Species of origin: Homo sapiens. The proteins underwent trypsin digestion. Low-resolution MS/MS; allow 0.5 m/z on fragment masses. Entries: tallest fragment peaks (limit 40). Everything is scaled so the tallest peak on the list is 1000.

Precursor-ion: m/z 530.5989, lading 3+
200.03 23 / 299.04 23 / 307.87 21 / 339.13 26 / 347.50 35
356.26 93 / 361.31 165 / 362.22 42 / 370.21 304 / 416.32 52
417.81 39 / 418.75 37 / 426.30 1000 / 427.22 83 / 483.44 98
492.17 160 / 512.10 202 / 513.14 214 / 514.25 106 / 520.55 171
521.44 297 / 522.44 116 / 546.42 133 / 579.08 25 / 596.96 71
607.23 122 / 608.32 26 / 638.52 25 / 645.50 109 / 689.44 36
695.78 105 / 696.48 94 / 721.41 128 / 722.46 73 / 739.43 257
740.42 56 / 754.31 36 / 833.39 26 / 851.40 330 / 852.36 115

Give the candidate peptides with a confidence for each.
AKTPTPE(me)PFDSETR
Estimated probability: 0.85

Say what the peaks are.
200.03: b2; 361.31: b7-18^2+; 370.21: b7^2+; 426.30: y7^2+; 483.44: b9-18^2+; 492.17: y4; 546.42: y9^2+; 596.96: y10^2+; 607.23: y5; 608.32: y5 13C; 645.50: y11^2+; 695.78: y12^2+; 721.41: b7-18; 722.46: b7-18 13C; 739.43: b7; 740.42: b7 13C; 754.31: y6; 833.39: y7-18; 851.40: y7; 852.36: y7 13C

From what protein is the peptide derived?
Nuclear receptor-binding protein 2 (NRBP2, Q9NSY0), residues 407 to 420.

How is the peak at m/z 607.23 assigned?
m/z 607.23, ion y5, the last 5 residues (DSETR), charge 1+.

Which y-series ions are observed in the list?
y4, y5, y6, y7, y9, y10, y11 and y12.

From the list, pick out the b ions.
b2 and b7.